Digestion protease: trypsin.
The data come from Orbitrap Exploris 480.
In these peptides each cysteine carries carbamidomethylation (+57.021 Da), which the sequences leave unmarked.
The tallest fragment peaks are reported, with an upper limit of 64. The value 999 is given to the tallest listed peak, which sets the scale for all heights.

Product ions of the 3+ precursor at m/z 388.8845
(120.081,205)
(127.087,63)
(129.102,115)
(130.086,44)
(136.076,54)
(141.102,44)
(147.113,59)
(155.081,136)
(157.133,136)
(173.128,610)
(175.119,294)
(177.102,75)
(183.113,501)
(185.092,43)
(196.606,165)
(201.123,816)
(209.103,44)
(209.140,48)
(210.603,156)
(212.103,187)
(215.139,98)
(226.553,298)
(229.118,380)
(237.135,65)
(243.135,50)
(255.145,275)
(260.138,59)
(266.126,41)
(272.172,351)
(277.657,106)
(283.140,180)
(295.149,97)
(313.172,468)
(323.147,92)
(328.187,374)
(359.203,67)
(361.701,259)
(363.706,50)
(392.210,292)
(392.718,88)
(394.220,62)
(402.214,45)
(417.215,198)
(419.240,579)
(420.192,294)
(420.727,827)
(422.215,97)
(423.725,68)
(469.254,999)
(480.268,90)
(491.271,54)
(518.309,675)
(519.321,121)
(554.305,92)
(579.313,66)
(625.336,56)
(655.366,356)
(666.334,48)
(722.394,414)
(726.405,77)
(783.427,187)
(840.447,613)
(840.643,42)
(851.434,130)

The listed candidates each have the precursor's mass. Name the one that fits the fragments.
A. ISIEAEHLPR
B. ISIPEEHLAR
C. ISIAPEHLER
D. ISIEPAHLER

ISIEPAHLER, option D. b and y ion matches: 6 for A, 5 for B, 5 for C and 9 for D.

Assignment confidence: confident
Identified fragments:
a2: 173.128
y1: 175.119
b2-H2O: 183.113
b2: 201.123
y4++: 277.657
y5++: 313.172
y6++: 361.701
y7-H2O++: 417.215
internal PAHL: 419.240
y4: 554.305
y5: 625.336
y6: 722.394
y7: 851.434